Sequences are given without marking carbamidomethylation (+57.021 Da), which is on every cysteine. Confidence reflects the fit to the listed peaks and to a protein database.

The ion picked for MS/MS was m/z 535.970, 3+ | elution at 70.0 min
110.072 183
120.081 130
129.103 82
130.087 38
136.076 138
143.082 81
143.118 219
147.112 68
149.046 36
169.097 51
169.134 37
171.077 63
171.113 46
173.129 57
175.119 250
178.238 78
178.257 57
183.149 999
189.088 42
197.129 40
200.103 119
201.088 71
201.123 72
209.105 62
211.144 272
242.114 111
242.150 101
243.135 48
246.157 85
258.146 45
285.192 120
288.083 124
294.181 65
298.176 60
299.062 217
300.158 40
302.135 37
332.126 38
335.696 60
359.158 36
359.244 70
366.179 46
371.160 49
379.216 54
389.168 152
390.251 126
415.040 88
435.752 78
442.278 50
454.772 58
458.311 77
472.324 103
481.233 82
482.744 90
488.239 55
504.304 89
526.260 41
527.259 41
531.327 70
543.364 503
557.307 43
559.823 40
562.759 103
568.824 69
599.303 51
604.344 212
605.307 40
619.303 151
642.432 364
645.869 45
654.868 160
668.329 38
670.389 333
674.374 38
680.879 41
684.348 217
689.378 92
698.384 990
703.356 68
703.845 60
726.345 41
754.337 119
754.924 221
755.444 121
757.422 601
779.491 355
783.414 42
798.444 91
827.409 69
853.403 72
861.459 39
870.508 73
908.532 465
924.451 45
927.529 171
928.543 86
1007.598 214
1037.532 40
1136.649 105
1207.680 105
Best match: PISTAEVEHVALLAR
Probability correct: 0.99
Calculated monoisotopic mass: 1604.8886 Da
Share of listed intensity explained: 50%
Backbone bonds with an ion: 14 of 14
Fragment annotation: [(183.149, "a2"), (543.364, "y5"), (908.532, "y8"), (642.432, "y6"), (779.491, "y7"), (211.144, "b2"), (175.119, "y1"), (754.924, "y14(2+)"), (143.118, "int VA-CO"), (1007.598, "y9"), (604.344, "y11(2+)"), (110.072, "immonium H"), (654.868, "y12(2+)"), (389.168, "int STAE"), (390.251, "y7(2+)"), (1207.680, "y11"), (1136.649, "y10"), (472.324, "y4"), (689.378, "y13-H2O(2+)"), (482.744, "b9(2+)"), (504.304, "y9(2+)"), (246.157, "y2"), (201.123, "int IS"), (201.088, "int AE"), (359.244, "y3"), (827.409, "b8"), (568.824, "y10(2+)"), (171.077, "int ST-H2O"), (298.176, "b3"), (454.772, "y8(2+)"), (173.129, "int IS-CO"), (599.303, "b6"), (366.179, "int VEH"), (171.113, "int VA"), (645.869, "y12-H2O(2+)"), (189.088, "int ST"), (680.879, "b13(2+)"), (300.158, "int AEV"), (559.823, "y10-H2O(2+)"), (302.135, "int TAE")]

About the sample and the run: Material from Moorella thermoacetica ATCC 39073 was analysed. Experimental condition: strain: ATCC 39073. Protein digestion was performed with trypsin. Fragment spectra were generated by HCD and measured on Orbitrap Fusion Lumos.